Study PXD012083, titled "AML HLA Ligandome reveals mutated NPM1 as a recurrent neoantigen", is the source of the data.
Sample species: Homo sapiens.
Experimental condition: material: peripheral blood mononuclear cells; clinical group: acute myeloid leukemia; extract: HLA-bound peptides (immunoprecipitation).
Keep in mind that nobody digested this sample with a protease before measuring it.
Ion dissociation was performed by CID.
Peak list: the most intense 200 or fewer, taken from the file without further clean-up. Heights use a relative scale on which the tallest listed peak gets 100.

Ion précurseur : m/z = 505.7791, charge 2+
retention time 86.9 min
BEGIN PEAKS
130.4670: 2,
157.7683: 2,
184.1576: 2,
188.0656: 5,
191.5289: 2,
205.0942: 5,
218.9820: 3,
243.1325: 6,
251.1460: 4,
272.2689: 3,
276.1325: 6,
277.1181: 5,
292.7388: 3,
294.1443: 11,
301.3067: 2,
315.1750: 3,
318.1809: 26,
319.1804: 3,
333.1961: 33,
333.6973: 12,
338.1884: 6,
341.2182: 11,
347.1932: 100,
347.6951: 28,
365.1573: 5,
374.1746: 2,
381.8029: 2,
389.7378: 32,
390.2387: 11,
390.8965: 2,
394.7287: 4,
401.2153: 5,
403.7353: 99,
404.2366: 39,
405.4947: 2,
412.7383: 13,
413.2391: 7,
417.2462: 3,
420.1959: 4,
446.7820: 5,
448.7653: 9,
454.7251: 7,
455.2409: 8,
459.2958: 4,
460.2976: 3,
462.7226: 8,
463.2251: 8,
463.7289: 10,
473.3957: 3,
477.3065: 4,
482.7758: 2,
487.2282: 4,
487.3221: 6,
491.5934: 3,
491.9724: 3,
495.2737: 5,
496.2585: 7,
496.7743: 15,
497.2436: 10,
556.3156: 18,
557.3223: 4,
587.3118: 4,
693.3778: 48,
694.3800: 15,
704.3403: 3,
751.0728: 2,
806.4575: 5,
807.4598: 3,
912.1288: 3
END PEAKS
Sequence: SARAGIHLW (0.98)
Molecular formula: C46H71N15O11
Intensity explained: 57%
Backbone bonds with an ion: 4 of 8
Observed mass: 1009.544 Da
Order taken from the database: S1-R3, A4-I6
Peaks accounted for:
y1 205.0942
b3 315.1750
y2 318.1809
b7-H2O^2 338.1884
b7^2 347.1932
b7^2 M+1 347.6951
b8-H2O^2 394.7287
b8^2 403.7353
b8^2 M+1 404.2366
y3 455.2409
precursor-H2O^2 496.7743
b6 556.3156
b6 M+1 557.3223
b7 693.3778
b7 M+1 694.3800
b8 806.4575
b8 M+1 807.4598